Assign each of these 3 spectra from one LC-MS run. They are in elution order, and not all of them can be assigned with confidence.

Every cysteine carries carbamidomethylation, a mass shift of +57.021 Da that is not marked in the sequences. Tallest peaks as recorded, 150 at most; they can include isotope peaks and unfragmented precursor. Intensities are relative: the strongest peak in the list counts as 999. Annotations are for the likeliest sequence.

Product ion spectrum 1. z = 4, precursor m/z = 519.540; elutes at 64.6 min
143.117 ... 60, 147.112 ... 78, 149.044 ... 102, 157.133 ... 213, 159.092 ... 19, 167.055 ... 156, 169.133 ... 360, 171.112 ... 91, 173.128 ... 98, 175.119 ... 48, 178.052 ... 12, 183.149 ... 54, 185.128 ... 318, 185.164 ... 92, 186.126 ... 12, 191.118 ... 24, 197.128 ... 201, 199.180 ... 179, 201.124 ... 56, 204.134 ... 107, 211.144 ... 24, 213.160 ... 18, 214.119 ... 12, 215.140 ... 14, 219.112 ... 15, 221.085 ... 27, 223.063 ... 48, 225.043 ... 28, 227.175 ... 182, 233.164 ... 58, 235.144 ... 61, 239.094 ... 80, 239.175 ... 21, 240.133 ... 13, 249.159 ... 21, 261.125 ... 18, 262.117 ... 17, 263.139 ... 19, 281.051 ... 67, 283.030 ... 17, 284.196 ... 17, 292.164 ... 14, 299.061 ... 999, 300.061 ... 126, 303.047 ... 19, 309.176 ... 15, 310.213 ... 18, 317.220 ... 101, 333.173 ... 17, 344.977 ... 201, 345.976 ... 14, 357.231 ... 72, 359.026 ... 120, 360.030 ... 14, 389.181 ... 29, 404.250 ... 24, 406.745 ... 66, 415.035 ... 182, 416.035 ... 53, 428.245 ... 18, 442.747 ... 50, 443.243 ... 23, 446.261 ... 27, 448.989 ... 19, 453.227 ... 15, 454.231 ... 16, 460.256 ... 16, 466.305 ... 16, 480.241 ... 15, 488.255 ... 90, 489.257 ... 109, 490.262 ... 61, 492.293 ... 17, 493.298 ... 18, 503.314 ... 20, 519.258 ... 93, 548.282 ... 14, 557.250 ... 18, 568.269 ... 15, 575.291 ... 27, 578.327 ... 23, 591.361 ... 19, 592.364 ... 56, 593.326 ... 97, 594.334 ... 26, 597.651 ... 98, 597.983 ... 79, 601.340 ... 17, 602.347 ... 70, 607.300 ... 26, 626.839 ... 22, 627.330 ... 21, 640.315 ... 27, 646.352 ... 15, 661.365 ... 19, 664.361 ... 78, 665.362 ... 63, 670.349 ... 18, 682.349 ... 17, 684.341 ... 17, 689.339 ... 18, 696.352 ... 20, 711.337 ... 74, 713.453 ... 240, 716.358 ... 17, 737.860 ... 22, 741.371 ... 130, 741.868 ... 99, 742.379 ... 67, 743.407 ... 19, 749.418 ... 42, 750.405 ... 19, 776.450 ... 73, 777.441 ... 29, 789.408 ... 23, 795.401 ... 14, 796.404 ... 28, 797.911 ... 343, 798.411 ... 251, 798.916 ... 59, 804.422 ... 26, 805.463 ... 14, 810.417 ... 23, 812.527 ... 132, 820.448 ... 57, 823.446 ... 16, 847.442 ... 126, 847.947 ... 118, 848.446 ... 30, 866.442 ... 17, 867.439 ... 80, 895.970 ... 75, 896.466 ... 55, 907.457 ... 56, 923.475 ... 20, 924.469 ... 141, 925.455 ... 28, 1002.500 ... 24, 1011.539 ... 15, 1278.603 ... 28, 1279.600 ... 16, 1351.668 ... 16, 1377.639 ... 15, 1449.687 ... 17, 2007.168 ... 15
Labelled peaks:
ion	m/z
y1 +K	147.112
y2 +G	204.134
y3 +L	317.220
y4 +E	446.261
y5 +F	593.326
y7 2+ +YK	442.747
y10 2+ +RPD	626.839
y11 2+ +D	684.341
y12 2+ +N	741.371
y13 2+ +I	797.911
y14 2+ +V	847.442
y15 2+ +P	895.970
y15 3+	597.651
b2 +LA	185.128
b3 +V	284.196
y4-H2O	428.245
y13-NH3 2+	789.408
a2	157.133
int PVI	310.213
y5 13C	594.334
y15 3+ 13C	597.983
y12 2+ 13C	741.868
y13 2+ 13C	798.411
y13 2+ 13C2	798.916
y14 2+ 13C	847.947
y14 2+ 13C2	848.446
y15 2+ 13C	896.466
Candidates:
  LAVPVINDRPDYKFELGK selected as M+1 (prob. 99%)
Chemical formula: C96H152N24O27; Cleavages seen: 13 of 17

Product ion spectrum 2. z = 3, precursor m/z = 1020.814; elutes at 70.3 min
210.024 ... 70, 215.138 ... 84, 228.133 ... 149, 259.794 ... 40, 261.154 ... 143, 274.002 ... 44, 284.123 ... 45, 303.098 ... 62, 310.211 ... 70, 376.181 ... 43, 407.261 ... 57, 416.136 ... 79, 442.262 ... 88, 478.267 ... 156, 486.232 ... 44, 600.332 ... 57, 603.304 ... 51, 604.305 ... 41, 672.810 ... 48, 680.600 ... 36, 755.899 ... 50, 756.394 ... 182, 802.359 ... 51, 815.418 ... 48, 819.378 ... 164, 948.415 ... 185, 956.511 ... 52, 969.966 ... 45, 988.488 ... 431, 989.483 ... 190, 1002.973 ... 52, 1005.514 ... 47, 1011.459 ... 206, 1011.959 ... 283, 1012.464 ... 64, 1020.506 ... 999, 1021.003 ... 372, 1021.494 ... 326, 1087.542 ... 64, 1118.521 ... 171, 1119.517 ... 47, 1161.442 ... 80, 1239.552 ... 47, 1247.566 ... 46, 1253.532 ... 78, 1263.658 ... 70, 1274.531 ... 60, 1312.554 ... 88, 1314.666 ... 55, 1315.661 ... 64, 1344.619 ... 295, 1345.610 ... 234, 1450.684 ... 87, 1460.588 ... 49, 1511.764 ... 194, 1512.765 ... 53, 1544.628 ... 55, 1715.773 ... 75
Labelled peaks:
ion	m/z
y2 +NK	261.154
y3 +D	376.181
y5 +VQ	603.304
y7 +SE	819.378
y8 +E	948.415
y10 +GL	1118.521
y11 +E	1247.566
y12 +P	1344.619
y12 2+	672.810
b2 +LT	215.138
b4 +LN	442.262
b15	1715.773
y4-H2O	486.232
y7-NH3	802.359
b3-H2O	310.211
int PEG	284.123
y5 13C	604.305
y10 13C	1119.517
Candidates:
  LTLNLGYSHPVEM(ox)EDPEGLESEVQDNK selected as M+1 (prob. 90%)
Chemical formula: C130H203N33O50S; Cleavages seen: 10 of 26

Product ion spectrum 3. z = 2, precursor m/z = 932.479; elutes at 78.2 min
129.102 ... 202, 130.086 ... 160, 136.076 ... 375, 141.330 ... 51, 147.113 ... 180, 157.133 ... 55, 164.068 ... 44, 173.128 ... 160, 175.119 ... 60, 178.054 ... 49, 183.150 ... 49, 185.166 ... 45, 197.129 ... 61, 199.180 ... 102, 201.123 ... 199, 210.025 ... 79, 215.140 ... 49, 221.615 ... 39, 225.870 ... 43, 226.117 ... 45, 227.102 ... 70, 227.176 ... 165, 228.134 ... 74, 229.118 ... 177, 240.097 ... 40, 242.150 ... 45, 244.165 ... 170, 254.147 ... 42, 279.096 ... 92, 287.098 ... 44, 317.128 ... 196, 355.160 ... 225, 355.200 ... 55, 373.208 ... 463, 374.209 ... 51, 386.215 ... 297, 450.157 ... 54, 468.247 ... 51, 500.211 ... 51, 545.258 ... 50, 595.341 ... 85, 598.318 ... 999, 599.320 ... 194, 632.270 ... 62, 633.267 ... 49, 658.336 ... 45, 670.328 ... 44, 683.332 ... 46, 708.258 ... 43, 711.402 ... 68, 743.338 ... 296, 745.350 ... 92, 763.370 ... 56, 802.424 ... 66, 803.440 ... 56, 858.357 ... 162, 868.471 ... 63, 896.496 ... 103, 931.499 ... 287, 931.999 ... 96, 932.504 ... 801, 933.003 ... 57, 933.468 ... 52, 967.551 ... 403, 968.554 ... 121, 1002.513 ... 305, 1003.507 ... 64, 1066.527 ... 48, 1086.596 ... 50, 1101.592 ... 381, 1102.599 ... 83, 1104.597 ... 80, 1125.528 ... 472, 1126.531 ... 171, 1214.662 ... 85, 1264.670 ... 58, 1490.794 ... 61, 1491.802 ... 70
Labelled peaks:
ion	m/z
y1 +K	147.113
y2 +P	244.165
y3 +E	373.208
y6 +PGA	598.318
y7 +I	711.402
y11	1101.592
b2 +SI	201.123
y1-H2O	129.102
y1-NH3	130.086
y3-H2O	355.200
b6-H2O	632.270
b7-H2O	745.350
a2	173.128
int PGA	226.117
int EP	227.102
int NI	228.134
int YN(deam)	279.096
int N(deam)GN	287.098
int PGAE	355.160
int YIP	374.209
imm Y	136.076
y6 13C	599.320
y11 13C	1102.599
Candidates:
  SIYN(deam)GNIVAGYIPGAEPK (prob. 75%)
  SIYNGN(deam)IVAGYIPGAEPK (prob. 10%)

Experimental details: Sample conditions: organism: human gut metagenome; material: feces; clinical group: healthy; extract: protein fraction from sequential DNA/RNA/protein extraction, in-gel tryptic digest. Enzyme: trypsin. Note that the instrument was Q Exactive HF.